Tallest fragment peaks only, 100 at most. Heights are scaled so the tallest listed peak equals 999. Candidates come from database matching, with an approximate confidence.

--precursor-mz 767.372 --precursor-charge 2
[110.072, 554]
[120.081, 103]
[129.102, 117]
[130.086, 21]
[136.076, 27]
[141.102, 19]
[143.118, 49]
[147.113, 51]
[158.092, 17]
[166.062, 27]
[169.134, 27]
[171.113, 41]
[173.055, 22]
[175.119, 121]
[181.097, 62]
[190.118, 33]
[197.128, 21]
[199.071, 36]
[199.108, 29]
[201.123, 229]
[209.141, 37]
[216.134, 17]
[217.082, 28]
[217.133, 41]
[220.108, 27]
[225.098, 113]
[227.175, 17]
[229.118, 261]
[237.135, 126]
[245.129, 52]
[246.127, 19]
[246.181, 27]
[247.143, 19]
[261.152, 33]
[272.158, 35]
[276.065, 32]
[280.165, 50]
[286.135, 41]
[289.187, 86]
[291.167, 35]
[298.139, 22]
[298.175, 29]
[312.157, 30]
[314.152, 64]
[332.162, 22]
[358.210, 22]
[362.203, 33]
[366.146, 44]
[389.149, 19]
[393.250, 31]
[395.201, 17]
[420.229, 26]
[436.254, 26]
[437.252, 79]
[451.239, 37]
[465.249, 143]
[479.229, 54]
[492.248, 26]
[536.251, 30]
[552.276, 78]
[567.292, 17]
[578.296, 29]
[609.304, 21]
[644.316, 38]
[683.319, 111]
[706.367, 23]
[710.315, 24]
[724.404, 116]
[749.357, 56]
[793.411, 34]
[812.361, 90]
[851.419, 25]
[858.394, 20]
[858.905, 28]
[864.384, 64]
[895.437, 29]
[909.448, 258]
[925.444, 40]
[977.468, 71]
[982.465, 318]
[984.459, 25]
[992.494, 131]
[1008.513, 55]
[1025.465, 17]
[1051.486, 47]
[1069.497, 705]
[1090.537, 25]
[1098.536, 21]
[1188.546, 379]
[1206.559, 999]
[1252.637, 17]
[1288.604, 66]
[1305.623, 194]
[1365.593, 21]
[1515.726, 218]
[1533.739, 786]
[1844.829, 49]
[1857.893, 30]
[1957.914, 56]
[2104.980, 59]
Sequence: DIVHSGLEFTMER
Confidence: 99%
Elemental formula: C66H104N18O22S
Bonds covered: 9 of 12
Protein match: Glutamate dehydrogenase (NEMVEDRAFT_v1g243194, A7S6F3)
Location: 486-498
Species: Nematostella vectensis
Order not shown by the fragments: D1-I2, T10-E12
Fragment ions: 175.119: y(1) | 536.251: y(4) | 683.319: y(5) | 812.361: y(6) | 925.444: y(7) | 982.465: y(8) | 1069.497: y(9) | 1206.559: y(10) | 1305.623: y(11) | 229.118: b(2) | 465.249: b(4) | 552.276: b(5) | 609.304: b(6) | 851.419: b(8) | 158.092: y(1)-NH3 | 1051.486: y(9)-H2O | 1188.546: y(10)-H2O | 1288.604: y(11)-NH3 | 644.316: y(11)-H2O 2+ | 201.123: a(2) | 437.252: a(4) | 1533.739: prec | 143.118: internal GL-CO | 171.113: internal GL | 209.141: internal VH-CO | 225.098: internal HS | 237.135: internal VH | 395.201: internal HSGL | 110.072: imm(H) | 120.081: imm(F)

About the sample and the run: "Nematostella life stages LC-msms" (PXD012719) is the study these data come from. Source species: Nematostella vectensis. Peptides were generated by digestion with trypsin. The mass spectrometer used for acquisition was Q Exactive. Fragments with a clear isotope pattern were recalculated as singly charged ions.